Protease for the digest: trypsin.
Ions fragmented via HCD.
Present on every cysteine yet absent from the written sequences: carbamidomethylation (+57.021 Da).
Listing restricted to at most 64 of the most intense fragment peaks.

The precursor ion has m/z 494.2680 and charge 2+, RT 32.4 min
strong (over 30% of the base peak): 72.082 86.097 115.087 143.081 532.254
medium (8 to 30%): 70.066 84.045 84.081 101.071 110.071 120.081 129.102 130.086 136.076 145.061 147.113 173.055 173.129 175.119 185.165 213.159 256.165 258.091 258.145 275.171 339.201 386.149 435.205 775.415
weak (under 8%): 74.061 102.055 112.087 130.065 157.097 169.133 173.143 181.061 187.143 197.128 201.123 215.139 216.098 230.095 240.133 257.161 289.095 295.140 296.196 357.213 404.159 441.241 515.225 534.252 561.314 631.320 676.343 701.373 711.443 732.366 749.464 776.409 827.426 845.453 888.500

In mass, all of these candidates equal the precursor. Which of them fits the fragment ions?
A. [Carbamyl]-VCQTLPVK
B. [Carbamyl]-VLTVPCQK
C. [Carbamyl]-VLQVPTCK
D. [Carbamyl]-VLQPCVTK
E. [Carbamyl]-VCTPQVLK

Selected: B, [Carbamyl]-VLTVPCQK.

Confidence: confident, 99%
Interpreted peaks: y1 at 147.11, y2 at 275.17, y3 at 435.21, y4 at 532.25, y5 at 631.32, y6 at 732.37, y7 at 845.45, b1 at 143.08, b2 at 256.17, b3 at 357.21, y1-H2O at 129.10, y1-NH3 at 130.09, y2-H2O at 257.16, y2-NH3 at 258.15, y4-NH3 at 515.23, b3-H2O at 339.20, a1 at 115.09, internal VP-CO at 169.13, internal TV-CO at 173.13, internal LT-CO at 187.14, internal VP at 197.13, internal TV at 201.12, internal LT at 215.14, internal PC-CO at 230.10, internal PC at 258.09, internal CQ at 289.10, internal PCQ at 386.15, Imm-P at 70.07, Imm-V at 72.08, Imm-T at 74.06, Imm-Q-NH3 at 84.05, Imm-K-NH3 at 84.08, Imm-L/I at 86.10, Imm-Q at 101.07